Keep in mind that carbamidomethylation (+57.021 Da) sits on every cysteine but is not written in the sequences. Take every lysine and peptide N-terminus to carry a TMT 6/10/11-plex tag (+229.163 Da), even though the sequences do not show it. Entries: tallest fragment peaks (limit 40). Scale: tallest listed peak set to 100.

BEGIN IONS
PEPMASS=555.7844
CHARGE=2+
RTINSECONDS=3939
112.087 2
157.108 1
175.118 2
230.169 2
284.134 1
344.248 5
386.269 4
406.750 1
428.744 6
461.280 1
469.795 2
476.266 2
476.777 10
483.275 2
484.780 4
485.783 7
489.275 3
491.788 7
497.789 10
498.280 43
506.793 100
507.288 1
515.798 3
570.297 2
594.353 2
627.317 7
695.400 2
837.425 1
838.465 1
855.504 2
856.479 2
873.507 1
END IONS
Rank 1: RGPATGS(+79.97)R (0.65); RGPAT(+79.97)GSR (0.25)
Ion assignments for the leading candidate: 112.09 [imm(R-NH3)] | 157.11 [y1-H2O] | 175.12 [y1] | 230.17 [tag ion] | 386.27 [b1] | 506.79 [prec-H3PO4^2] | 570.30 [y6-H3PO4] | 594.35 [b4-NH3] | 627.32 [y7-H3PO4] | 695.40 [b5-NH3] | 838.47 [b7-H3PO4]

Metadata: Derived from Chlamydomonas reinhardtii. Sample conditions: method: TMT 6-plex, Q Exactive Plus. The digest was prepared with trypsin. Precursor fragmentation: HCD.